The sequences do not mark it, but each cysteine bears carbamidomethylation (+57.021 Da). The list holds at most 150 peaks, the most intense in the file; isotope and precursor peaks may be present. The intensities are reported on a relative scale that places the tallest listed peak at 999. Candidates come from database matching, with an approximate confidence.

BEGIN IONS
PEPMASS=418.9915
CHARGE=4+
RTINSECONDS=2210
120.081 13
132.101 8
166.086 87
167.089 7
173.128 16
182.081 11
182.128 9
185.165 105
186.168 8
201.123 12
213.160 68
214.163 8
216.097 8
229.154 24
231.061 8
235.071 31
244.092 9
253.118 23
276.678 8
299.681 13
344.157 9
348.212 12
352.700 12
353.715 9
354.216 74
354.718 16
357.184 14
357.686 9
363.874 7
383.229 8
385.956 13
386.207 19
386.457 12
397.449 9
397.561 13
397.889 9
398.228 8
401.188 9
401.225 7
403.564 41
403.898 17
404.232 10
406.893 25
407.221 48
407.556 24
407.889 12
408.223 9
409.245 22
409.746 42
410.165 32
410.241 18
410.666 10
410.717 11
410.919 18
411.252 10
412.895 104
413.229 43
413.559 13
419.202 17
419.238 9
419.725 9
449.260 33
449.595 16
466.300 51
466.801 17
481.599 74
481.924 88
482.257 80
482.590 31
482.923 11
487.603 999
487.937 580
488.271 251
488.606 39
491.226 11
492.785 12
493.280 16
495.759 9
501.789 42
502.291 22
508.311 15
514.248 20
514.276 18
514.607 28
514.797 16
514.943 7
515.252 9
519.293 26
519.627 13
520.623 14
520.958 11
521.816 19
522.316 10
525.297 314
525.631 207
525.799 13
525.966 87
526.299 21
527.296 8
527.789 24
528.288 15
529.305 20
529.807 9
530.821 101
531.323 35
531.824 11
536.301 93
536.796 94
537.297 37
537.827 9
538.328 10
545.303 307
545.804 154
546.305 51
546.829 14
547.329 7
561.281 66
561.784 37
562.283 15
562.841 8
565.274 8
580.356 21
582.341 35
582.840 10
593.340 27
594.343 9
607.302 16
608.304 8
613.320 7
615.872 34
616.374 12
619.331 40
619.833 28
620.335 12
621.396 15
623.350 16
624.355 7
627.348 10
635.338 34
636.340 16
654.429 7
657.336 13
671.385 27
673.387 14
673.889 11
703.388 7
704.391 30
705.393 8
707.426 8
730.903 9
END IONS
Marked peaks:
- y1, 132.101
- y9^2, 466.300
- y10^2, 530.821
- y10^3, 354.216
- y11^2, 580.356
- y12^2, 615.872
- y12^3, 410.919
- y13^2, 673.387
- y13^3, 449.260
- y14^2, 730.903
- y14^3, 487.603
- y15^3, 525.297
- b2, 213.160
- b5, 514.248
- b6, 613.320
- y4-NH3^2, 201.123
- y10-H2O^2, 521.816
- a2, 185.165
- int(DD), 231.061
- a2 13C, 186.168
- b2 13C, 214.163
- y12^3 13C, 411.252
- y13^3 13C, 449.595
- y9^2 13C, 466.801
- y14^3 13C, 487.937
- y14^3 13C2, 488.271
- y14^3 13C3, 488.606
- y10-H2O^2 13C, 522.316
- y15^3 13C, 525.631
- y15^3 13C2, 525.966
- y15^3 13C3, 526.299
- y10^2 13C, 531.323
- y10^2 13C2, 531.824
- y12^2 13C, 616.374
- y13^2 13C, 673.889
Sequence: VLDDAVEGVKKTSKAL
Probability: 0.90
Modifications: none
Calculated mass: 1671.9407 Da
Precursor error: -2.3 ppm
Share of listed intensity explained: 53%
Backbone bonds with an ion: 8 of 15
From protein: Large ribosomal subunit protein uL4 C-terminal domain-containing protein (CHLRE_09g397697v5, A8J0I0)
Residues: 153-168
Taxon: Chlamydomonas reinhardtii
Precursor neutral mass: 1671.937 Da

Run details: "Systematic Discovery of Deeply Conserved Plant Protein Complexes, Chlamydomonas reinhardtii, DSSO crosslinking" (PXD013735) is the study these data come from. Sampled organism(s): Chlamydomonas reinhardtii. Experimental condition: run type: fraction series; strain: UTEX 90; material: whole-cell native extract; treatment: DSSO crosslinking (0.5 mM, 1 hour); extract: size exclusion chromatography fraction of native extract; fraction: SEC fraction 10. For digestion, chymotrypsin was used. Which instrument and fragmentation? Orbitrap Fusion Lumos and CID.